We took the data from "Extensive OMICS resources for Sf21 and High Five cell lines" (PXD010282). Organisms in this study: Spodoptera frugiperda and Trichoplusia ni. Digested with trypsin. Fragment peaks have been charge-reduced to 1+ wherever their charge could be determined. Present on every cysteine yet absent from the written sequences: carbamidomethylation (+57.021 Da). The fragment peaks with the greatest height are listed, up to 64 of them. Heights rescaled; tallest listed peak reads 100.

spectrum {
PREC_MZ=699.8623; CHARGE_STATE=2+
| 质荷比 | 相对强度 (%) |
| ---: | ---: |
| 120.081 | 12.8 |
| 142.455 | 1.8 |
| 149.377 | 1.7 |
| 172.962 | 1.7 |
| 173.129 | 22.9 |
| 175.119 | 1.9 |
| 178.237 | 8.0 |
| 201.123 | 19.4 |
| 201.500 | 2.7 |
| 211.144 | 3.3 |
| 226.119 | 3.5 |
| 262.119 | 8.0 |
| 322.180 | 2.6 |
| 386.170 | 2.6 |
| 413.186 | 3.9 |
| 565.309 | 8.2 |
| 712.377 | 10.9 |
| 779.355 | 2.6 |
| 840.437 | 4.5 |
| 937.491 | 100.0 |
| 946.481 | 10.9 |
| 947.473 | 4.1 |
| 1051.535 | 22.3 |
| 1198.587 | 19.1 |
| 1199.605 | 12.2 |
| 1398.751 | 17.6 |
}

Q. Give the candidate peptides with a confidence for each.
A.
1. TVFNPQFGSVFR - 0.99

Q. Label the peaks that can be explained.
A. 175.119 is y1; 565.309 is y5; 712.377 is y6; 840.437 is y7; 937.491 is y8; 1051.535 is y9; 201.123 is b2; 173.129 is a2; 226.119 is internal-PQ; 262.119 is internal-FN; 120.081 is Imm-F

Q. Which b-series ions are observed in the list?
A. b2.

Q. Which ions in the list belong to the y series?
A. y1, y5, y6, y7, y8 and y9.